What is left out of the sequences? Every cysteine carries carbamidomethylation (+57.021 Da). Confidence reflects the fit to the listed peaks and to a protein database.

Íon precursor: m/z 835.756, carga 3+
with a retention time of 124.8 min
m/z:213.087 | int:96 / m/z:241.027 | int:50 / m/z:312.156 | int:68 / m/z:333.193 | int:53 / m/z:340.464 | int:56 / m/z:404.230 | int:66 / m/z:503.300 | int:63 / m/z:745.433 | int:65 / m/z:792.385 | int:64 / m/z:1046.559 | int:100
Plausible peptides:
- STQNFTLPDVGEGLTEAEIVAWK, fairly confident
Calculated mass: 2504.2435 Da
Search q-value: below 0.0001
Observed mass: 2504.246 Da
Peak identities: 333.193 = y2 +WK | 404.230 = y3 +A | 503.300 = y4 +V | 745.433 = y6 +EI | 1046.559 = y9 +TEA | 792.385 = b7 | 213.087 = internal PD | 312.156 = internal PDV

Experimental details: Sampled organism(s): Microbacterium sp. Shotgun proteomics of the bacterium Microbacterium sp. Viu2A exposed to 10 µM uranyl nitrate versus an unexposed control. Cells were sampled 30 min, 4 h and 24 h after exposure, and proteins were identified against a database derived from the strain's complete genome. Sample details: strain: Viu2A. Digest: trypsin. Recorded on Q Exactive HF.